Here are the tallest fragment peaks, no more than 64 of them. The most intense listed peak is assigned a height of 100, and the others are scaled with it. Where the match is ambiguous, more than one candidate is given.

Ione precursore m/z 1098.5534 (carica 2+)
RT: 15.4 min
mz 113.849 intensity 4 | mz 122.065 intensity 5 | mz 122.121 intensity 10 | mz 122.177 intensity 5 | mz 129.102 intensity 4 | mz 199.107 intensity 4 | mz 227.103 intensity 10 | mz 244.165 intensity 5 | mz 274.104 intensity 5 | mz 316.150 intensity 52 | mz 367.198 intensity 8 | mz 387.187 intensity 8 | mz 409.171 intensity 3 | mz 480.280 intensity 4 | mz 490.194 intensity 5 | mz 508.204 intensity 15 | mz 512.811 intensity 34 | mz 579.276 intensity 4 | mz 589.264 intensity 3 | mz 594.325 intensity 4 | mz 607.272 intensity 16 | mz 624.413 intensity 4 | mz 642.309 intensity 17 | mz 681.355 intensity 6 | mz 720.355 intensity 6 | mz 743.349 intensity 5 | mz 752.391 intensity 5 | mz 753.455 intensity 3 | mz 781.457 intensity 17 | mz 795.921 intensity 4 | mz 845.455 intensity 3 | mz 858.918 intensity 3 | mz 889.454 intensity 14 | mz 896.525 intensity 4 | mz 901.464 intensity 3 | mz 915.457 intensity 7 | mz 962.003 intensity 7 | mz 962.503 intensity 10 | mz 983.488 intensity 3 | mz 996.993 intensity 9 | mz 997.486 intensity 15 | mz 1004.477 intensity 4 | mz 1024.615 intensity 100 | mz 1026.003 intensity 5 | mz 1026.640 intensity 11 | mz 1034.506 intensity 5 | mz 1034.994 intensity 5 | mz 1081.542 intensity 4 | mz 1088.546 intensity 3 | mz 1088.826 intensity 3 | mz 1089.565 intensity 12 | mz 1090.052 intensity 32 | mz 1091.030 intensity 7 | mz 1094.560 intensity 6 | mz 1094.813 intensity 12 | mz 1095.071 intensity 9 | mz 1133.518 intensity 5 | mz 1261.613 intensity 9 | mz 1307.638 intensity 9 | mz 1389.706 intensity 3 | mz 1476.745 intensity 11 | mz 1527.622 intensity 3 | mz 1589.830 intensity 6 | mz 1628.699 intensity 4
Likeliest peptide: TGDYAVISKKEDHASNLYGK - 99%
Modifications: none
Mass error: +2.9 ppm
Intensity explained: 37%
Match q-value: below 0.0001
Organism: Akkermansia muciniphila
Stretches of unproven order: T1-D3, Y4-A5, G19-K20
Annotation: y1-18 at 129.102, b3 at 274.104, y3 at 367.198, y4 at 480.280, b5-18 at 490.194, b5 at 508.204, a6 at 579.276, b6-18 at 589.264, y5 at 594.325, b6 at 607.272, y6 at 681.355, b7 at 720.355, y7 at 752.391, b16(2+) at 858.918, y8 at 889.454, b17(2+) at 915.457, y17(2+) at 962.003, y17(2+) isotope at 962.503, b18(2+) at 996.993, b18(2+) isotope at 997.486, y9 at 1004.477, parent-17(2+) at 1090.052, y10 at 1133.518, y11 at 1261.613, b12 at 1307.638, y12 at 1389.706, y13 at 1476.745, y14 at 1589.830

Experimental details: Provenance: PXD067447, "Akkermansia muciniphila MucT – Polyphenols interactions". This one is from Akkermansia muciniphila ATCC BAA-835. Sample conditions: strain: MucT (ATCC BAA-835); material: cells; medium: basal medium; treatment: vehicle control; time: 21 h. The sample was digested using trypsin. Run on Orbitrap Exploris 480, fragmented with HCD.